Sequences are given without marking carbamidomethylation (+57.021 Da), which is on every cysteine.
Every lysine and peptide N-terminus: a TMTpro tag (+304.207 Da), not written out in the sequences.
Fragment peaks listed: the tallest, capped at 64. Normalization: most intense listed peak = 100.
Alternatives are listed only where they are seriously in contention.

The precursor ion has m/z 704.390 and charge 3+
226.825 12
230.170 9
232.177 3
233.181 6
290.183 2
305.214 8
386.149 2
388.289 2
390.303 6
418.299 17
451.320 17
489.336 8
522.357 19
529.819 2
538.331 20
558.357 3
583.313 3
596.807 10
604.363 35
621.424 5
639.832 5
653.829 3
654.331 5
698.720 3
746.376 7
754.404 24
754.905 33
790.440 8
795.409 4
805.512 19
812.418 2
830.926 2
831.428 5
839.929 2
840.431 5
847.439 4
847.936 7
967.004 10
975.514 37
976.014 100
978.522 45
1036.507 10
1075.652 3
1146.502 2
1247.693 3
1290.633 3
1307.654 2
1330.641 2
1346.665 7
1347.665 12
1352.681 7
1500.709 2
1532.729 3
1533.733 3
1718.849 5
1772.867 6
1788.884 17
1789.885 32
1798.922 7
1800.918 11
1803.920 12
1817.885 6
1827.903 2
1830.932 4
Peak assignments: y1 (451.32), y2 (522.36), y3 (621.42), y5 (805.51), y7 (1075.65), y7^2 (538.33), y10^2 (754.40), y12^2 (847.44), b1 (418.30), b2 (489.34), b3 (604.36), b4 (790.44), b6 (1036.51), b7^2 (596.81), b8^2 (653.83), b11^2 (795.41), b12^2 (830.93), y7-NH3^2 (529.82), a1 (390.30), parent-NH3^3 (698.72), whole tag (305.21), b8^2 iso1 (654.33), y10^2 iso1 (754.91), y12^2 iso1 (847.94)
Top hit: LADWMDRNPSVAK 99%
Elemental formula: C81[13C]14H153N21[15N]4O26S
Backbone bonds with an ion: 10 of 12
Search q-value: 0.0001
From protein: DNA gyrase subunit B (gyrB, Q6MRR8)
Position in protein: 361-373
Measured neutral mass: 2110.148 Da
Stretches of unproven order: M5-D6, P9-S10

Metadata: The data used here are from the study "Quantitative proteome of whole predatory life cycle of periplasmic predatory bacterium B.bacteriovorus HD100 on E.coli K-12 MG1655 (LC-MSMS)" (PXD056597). Organism(s): Bdellovibrio bacteriovorus HD100. Proteolysis was carried out with trypsin. The mass spectrometer was Orbitrap Fusion Lumos.